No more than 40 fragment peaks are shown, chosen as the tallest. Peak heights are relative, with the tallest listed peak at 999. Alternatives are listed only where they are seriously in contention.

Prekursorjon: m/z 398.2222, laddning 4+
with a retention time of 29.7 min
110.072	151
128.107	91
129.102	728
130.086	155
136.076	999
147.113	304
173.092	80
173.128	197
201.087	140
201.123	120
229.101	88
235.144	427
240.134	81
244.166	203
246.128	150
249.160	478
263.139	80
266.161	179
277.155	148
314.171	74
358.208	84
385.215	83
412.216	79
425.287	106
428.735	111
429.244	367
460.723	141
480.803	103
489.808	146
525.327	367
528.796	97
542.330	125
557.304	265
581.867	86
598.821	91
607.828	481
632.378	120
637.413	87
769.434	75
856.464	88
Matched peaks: 110.072 [imm. H], 129.102 [y1-H2O], 130.086 [y1-NH3], 136.076 [imm. Y], 147.113 [y1], 173.128 [internal VT-CO], 201.123 [internal VT], 235.144 [internal YV-CO], 249.160 [a2], 263.139 [internal YV], 277.155 [b2], 385.215 [y7++], 428.735 [y8++], 528.796 [y10++], 557.304 [y11++], 598.821 [y12-H2O++], 607.828 [y12++], 632.378 [y6], 769.434 [y7], 856.464 [y8]
Best match: IYVTGSLSHSAQAKK (99%)
Mods: none
Formula: C70H116N20O22
Monoisotopic mass: 1588.8573 Da
Bond coverage: 8 of 14
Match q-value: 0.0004
Protein match: Vitronectin (Vtn, P29788)
Location: 353-367
Precursor neutral mass: 1588.860 Da
Residues whose order the peaks leave open: I1-Y2, S6-L7, S10-K14

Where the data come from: organism=Mus musculus. The sample: material: cerebrospinal fluid; time: adult. Protein cleavage by trypsin. Which instrument and fragmentation? Q Exactive and HCD.